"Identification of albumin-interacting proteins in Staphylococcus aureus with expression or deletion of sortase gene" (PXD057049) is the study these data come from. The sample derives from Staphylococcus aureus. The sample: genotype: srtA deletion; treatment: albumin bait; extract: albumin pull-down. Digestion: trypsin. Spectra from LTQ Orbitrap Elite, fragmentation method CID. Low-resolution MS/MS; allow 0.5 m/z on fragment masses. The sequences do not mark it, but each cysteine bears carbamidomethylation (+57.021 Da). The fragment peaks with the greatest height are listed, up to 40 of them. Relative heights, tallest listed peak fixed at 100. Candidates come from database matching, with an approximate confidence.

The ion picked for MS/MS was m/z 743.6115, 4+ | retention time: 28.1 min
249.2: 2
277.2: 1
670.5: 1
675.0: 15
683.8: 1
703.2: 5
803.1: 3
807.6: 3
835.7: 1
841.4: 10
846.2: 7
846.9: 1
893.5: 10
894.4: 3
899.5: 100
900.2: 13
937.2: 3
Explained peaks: none
Possible sequences: no confident match
Precursor neutral mass: 2970.417 Da